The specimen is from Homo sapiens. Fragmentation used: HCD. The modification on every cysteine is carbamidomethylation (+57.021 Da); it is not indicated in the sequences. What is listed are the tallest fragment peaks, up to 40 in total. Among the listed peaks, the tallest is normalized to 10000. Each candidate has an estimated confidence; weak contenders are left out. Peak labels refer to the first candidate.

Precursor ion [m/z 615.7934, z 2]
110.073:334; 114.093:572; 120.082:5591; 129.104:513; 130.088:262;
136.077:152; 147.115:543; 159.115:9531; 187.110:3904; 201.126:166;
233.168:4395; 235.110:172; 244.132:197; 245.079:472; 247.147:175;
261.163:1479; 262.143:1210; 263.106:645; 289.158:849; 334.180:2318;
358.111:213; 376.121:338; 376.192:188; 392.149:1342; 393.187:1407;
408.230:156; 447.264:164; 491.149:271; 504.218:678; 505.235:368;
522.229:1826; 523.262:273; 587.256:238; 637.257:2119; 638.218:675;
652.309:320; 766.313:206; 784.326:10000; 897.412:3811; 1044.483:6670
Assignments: y1+ +K (147.12), y2+ +D (262.14), y3+ +M (393.19), y4+ +E (522.23), y5+ +D (637.26), y6+ +F (784.33), y7+ +I (897.41), y8+ +F (1044.48), b2+ +SV (187.11), b3+ +F (334.18), b4+ +I (447.26), y1-H2O+ (129.10), y1-NH3+ (130.09), y2-H2O+ (244.13), y4-H2O+ (504.22), y6-H2O+ (766.31), a2+ (159.12), int(FI-CO) (233.17), int(FD-CO) (235.11), int(DE) (245.08), int(VF) (247.15), int(FI) (261.16), int(FD) (263.11), int(DEM-H2O) (358.11), int(DEM) (376.12), int(IFD) (376.19), int(FDE) (392.15), int(FIF) (408.23), int(DEMD) (491.15), int(IFDE) (505.24), int(FIFD) (523.26), imm F (120.08)
Proposed sequence: SVFIFDEMDK (almost certain, 99%)
PTMs: none
Monoisotopic mass: 1229.5638 Da
Mass error: +6.8 ppm
Backbone bonds with an ion: 8 of 9
Source protein: Torsin-1B (TOR1B, O14657)
Position in protein: 172-181
Precursor neutral mass: 1229.572 Da
Stretches of unproven order: S1-V2